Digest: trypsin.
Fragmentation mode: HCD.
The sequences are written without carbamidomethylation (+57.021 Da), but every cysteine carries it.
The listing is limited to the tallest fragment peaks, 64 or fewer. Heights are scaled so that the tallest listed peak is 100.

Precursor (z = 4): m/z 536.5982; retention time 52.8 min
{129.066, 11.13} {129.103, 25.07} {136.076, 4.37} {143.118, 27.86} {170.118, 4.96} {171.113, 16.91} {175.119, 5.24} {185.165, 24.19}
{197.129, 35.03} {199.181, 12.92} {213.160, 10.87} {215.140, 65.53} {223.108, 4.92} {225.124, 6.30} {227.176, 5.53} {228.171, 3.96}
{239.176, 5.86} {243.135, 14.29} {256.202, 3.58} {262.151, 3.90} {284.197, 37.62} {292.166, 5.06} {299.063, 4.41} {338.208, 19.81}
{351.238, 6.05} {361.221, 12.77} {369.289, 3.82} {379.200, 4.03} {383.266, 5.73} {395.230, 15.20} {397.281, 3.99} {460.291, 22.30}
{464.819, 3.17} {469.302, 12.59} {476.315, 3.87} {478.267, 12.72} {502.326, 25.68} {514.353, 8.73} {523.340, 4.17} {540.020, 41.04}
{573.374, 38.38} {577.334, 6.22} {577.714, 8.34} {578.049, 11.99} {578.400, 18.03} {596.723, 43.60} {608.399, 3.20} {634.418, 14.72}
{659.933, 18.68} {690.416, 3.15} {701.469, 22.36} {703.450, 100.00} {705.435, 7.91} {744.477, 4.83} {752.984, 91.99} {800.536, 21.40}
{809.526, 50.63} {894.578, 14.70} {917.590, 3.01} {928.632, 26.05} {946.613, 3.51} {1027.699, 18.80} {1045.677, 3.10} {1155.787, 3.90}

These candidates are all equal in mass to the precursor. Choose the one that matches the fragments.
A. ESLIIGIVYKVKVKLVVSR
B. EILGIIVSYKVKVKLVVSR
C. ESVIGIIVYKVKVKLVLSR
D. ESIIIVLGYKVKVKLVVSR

The answer is EILGIIVSYKVKVKLVVSR, option B.

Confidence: 0.99
Interpreted peaks:
Imm-Y: 136.076
internal LG-CO: 143.118
internal LG: 171.113
y_1: 175.119
internal IV-CO: 185.165
internal IL-CO: 199.181
internal IV: 213.160
a_2: 215.140
b_2-H2O: 225.124
internal IL: 227.176
internal KV: 228.171
b_2: 243.135
y_2: 262.151
internal ILG: 284.197
internal YK: 292.166
b_3-H2O: 338.208
y_6++: 351.238
y_3: 361.221
internal SYK: 379.200
internal GIIV: 383.266
b_4-H2O: 395.230
internal ILGI: 397.281
y_4: 460.291
y_8++: 464.819
y_12+++: 469.302
internal VSYK: 478.267
y_13+++: 502.326
y_9++: 514.353
y_14+++: 540.020
y_5: 573.374
y_15+++: 577.714
y_15+++ isotope: 578.049
y_10++: 578.400
y_16+++: 596.723
y_17+++: 634.418
y_11++: 659.933
y_6: 701.469
y_12++: 703.450
y_13-NH3++: 744.477
y_13++: 752.984
y_7: 800.536
y_14++: 809.526
y_16++: 894.578
y_8: 928.632
y_9: 1027.699
y_10: 1155.787